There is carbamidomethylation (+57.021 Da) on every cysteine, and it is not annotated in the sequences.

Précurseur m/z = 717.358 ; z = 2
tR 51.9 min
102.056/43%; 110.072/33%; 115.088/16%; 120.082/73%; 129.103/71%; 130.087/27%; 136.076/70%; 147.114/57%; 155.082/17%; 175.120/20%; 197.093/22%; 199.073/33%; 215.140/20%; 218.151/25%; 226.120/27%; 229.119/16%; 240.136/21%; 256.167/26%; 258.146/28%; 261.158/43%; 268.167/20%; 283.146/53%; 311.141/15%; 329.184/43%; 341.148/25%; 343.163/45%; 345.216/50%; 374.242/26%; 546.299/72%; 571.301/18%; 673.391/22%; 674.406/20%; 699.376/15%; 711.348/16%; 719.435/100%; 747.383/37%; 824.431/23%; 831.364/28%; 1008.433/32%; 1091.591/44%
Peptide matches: {"AAIYALHQMGCAK": "highly likely"}
PTMs: only the fixed ones | Elemental formula: C62H100N18O17S2 | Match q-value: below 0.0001 | Protein match: Pentafunctional AROM polypeptide (ARO1, Q5AME2) | Location: 1402-1414 | Observed mass: 1432.701 Da
Annotated peaks: 147.114 y1, 218.151 y2, 831.364 y7, 256.167 b3, 129.103 y1-H2O, 130.087 y1-NH3, 115.088 a2, 110.072 immonium H, 136.076 immonium Y

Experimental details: Sample species: Candida albicans. The sample: material: isolated mitochondria; extract: FASP trypsin digest. Proteolysis: trypsin. Recorded with HCD fragmentation (instrument: LTQ Orbitrap Elite).